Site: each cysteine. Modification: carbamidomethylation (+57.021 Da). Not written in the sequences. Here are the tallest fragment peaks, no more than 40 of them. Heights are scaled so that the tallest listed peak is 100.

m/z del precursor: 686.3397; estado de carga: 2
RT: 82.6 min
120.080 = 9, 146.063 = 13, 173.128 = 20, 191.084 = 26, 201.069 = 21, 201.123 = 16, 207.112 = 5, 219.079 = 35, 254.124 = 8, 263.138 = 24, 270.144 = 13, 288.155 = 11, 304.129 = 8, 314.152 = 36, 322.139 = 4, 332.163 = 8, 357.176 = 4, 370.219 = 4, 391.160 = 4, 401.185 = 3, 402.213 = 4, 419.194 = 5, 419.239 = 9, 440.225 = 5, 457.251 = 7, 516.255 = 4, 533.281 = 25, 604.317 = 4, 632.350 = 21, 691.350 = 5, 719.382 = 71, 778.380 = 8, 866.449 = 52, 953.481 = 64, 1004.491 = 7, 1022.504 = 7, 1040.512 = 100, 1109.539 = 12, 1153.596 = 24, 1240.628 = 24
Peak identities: y2 263.14, y3 419.24, y4 533.28, y5 632.35, y6 719.38, y7 866.45, y8 953.48, y9 1040.51, y10 1153.60, y11 1240.63, b2 219.08, b3 332.16, b4 419.19, b10 1109.54, y3-NH3 402.21, y4-NH3 516.26, y9-H2O 1022.50, b2-H2O 201.07, b3-H2O 314.15, b4-H2O 401.19, a2 191.08, internal SL-CO 173.13, internal SL 201.12, internal SLS-H2O 270.14, internal SLS 288.16, internal SSF-H2O 304.13, internal SSF 322.14, internal VNR 370.22, internal SVNR 457.25, immonium F 120.08
Sequences that fit:
- MSLSSFSVNRPF: very strong
Molecular formula: C61H94N16O18S | Matched intensity: 91% | Stretches of unproven order: P11-F12

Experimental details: Origin (species): Homo sapiens. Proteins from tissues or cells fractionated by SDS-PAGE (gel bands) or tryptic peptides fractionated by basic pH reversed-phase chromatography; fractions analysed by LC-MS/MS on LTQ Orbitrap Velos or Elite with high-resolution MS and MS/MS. Experimental condition: clinical group: histologically normal; time: adult; material: gallbladder; extract: basic reversed-phase peptide fractionation; method: basic reversed-phase fractionation, LTQ Orbitrap Elite; fraction: 04. For these spectra the fragmentation method was HCD.